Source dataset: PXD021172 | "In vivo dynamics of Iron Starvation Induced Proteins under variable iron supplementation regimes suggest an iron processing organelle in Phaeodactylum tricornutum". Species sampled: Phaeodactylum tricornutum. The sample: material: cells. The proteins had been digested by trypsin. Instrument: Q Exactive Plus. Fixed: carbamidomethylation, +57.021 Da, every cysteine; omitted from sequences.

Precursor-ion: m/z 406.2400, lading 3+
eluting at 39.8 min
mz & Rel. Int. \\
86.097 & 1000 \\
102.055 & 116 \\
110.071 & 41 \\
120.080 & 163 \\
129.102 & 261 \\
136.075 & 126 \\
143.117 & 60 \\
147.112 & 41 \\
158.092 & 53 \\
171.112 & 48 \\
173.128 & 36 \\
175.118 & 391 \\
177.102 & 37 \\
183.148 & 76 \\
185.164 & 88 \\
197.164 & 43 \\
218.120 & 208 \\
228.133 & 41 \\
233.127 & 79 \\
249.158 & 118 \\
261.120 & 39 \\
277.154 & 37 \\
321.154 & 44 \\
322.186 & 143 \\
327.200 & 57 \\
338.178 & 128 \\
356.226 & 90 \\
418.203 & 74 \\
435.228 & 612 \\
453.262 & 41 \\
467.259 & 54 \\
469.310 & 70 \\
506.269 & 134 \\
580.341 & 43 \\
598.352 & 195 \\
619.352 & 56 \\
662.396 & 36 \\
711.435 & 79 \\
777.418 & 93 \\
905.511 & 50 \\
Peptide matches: {"KNILELAPYR": "99%"}
Chemical formula: C56H93N15O15
Calculated monoisotopic mass: 1215.6976 Da
Explained intensity: 70%
Cleavages seen: 7 of 9
Source protein: histidinol-phosphate transaminase (PTTT1_LOCUS50236, A0A8J9SFB9)
Protein positions: 21-30
Protein's organism: Phaeodactylum tricornutum
Neutral mass: 1215.698 Da
Residues the ladder does not order: K1-I3
Peak annotations: {"Imm-L/I": 86.097, "Imm-E": 102.055, "Imm-Y": 136.075, "y1-NH3": 158.092, "y1": 175.118, "y3(2+)": 218.120, "internal NI": 228.133, "internal PY-CO": 233.127, "internal PY": 261.120, "y2-NH3": 321.154, "y2": 338.178, "b3": 356.226, "y3-NH3": 418.203, "y3": 435.228, "b4": 469.310, "y4": 506.269, "b5-H2O": 580.341, "b5": 598.352, "y5": 619.352, "b6": 711.435}